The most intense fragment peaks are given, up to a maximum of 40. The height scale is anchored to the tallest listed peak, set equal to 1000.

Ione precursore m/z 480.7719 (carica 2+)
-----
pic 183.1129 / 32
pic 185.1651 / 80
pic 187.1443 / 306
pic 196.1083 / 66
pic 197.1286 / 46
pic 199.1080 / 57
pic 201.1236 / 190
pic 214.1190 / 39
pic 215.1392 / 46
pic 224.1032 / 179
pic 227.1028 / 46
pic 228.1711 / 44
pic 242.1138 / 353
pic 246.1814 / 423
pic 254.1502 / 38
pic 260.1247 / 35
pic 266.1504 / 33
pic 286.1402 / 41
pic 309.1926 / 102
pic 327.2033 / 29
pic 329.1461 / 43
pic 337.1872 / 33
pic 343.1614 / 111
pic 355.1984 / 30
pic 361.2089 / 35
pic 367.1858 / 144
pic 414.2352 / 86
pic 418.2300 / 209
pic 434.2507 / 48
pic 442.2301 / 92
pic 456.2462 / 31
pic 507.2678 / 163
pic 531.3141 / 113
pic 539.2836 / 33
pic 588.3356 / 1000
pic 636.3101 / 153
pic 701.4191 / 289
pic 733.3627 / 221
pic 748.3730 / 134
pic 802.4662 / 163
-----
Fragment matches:
* 246.1814 = y2+
* 361.2089 = y3+
* 418.2300 = y4+
* 531.3141 = y5+
* 588.3356 = y6+
* 701.4191 = y7+
* 802.4662 = y8+
* 260.1247 = b3+
* 228.1711 = y2-H2O+
* 242.1138 = b3-H2O+
* 355.1984 = b4-H2O+
* 187.1443 = internal TI-CO
* 197.1286 = internal TI-H2O
* 215.1392 = internal TI
* 286.1402 = internal IGD
* 343.1614 = internal GIGD
Candidate peptides:
1. GTTIGIGDVK (0.99)
Modifications: none | Monoisotopic mass: 959.5288 Da | Bonds covered: 7 of 9 | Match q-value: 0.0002 | Protein match: Bifunctional enzyme LpxC/FabZ (lpxC/fabZ, Q8KBX0) | Position in protein: 64-73 | Organism: Chlorobaculum tepidum

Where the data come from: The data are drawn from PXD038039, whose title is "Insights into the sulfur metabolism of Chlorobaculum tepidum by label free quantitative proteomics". The specimen is from Chlorobaculum tepidum TLS. Proteins were cut into peptides with trypsin. Fragmentation mode: HCD.